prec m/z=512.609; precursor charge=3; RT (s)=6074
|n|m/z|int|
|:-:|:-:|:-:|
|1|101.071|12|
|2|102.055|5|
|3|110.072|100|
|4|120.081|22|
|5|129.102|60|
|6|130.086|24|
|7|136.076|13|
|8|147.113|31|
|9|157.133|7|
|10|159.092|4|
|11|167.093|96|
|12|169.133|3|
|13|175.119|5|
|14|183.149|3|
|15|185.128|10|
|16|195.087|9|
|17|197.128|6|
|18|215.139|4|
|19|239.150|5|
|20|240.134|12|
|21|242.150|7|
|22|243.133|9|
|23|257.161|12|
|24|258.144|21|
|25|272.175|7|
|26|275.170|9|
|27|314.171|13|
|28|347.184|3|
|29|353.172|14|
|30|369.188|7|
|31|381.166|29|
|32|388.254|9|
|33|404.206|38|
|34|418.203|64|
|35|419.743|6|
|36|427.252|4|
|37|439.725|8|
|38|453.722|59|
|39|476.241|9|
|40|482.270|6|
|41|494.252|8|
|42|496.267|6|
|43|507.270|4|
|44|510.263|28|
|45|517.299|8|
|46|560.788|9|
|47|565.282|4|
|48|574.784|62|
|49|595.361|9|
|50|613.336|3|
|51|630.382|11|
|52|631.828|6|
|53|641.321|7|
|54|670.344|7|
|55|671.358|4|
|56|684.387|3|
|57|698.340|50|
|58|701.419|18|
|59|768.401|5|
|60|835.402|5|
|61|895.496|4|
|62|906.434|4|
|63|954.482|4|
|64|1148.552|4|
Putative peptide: H[Carbamidomethyl]WLFGHALEIQK 70% / [Carbamidomethyl]-HWLFGHALEIQK 20%
From protein: Cytochrome P450 4B1 (Cyp4b1, Q64462) | Location: 52-63 | Observed mass: 1534.805 Da
Assignments (first sequence): {"110.072": "Imm-H", "167.093": "a1+", "418.203": "b6++", "574.784": "b9++", "129.102": "y1-H2O+", "453.722": "b7++", "698.340": "b5+", "147.113": "y1+", "381.166": "b2+", "510.263": "b8++", "130.086": "y1-NH3+", "120.081": "Imm-F", "258.144": "y2-NH3+", "701.419": "y6+", "353.172": "a2+", "314.171": "internal ALE", "257.161": "y2-H2O+", "101.071": "Imm-Q", "630.382": "y5+", "185.128": "internal AL", "388.254": "y3+", "195.087": "internal GH", "243.133": "internal LE", "476.241": "b3-H2O+", "275.170": "y2+", "494.252": "b3+", "517.299": "y4+", "641.321": "b4+", "242.150": "internal IQ", "157.133": "internal AL-CO", "670.344": "a5+", "419.743": "y7++", "835.402": "b6+", "102.055": "Imm-E", "159.092": "Imm-W", "895.496": "y8+", "215.139": "internal LE-CO", "906.434": "b7+", "427.252": "internal ALEI", "1148.552": "b9+", "684.387": "y6-NH3+"}

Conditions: Biological source: Mus musculus. Conditions of this sample: genotype: wild type; material: kidney; extract: integral membrane fraction (carbonate-extracted); time: adult. Proteolytic enzyme: trypsin.